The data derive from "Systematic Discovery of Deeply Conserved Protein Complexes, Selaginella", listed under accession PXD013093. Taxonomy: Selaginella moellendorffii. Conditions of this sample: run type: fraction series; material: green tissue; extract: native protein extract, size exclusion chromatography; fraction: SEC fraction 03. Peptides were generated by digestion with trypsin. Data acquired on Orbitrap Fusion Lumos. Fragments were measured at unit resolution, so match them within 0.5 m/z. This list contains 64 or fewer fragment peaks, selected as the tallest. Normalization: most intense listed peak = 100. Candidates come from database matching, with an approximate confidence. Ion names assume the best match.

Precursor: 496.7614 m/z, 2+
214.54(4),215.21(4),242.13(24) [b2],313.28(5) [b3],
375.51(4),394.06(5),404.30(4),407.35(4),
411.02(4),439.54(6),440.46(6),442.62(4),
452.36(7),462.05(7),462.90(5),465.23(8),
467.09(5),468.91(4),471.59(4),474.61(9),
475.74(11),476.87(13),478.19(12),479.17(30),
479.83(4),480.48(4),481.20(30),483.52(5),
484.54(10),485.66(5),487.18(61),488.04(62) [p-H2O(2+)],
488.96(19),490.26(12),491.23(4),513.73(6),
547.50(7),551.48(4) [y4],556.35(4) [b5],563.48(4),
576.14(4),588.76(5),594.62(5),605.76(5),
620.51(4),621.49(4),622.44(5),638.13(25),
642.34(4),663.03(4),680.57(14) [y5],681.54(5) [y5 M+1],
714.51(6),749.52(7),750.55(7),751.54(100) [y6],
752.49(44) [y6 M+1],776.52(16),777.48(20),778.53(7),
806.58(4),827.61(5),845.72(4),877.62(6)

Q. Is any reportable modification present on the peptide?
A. The answer is no.

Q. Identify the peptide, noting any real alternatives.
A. LQAENYVR
Assignment confidence: 0.95